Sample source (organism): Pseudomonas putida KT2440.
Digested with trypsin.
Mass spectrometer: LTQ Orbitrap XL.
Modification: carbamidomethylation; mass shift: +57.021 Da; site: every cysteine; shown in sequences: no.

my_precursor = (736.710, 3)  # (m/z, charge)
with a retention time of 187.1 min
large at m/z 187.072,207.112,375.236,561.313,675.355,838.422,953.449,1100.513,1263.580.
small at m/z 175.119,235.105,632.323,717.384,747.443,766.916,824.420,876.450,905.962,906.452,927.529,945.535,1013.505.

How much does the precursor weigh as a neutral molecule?
The expression (m/z − 1.00728) × 3 evaluates to 2207.108 Da.

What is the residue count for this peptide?
Length: 18 residues.

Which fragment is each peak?
y1 at 175.119; y3 at 375.236; y4 at 561.313; y5 at 675.355; b7 at 747.443; b14 2+ at 824.420; y6 at 838.422; b9-H2O at 927.529; b9 at 945.535; y7 at 953.449; y8 at 1100.513; y9 at 1263.580

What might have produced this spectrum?
VKVFATTPTYFDYNWTVR
Est. probability: 0.99

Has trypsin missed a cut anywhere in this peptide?
Cleavage was missed after K2, for a total of 1.

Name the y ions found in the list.
y1, y3, y4, y5, y6, y7, y8 and y9.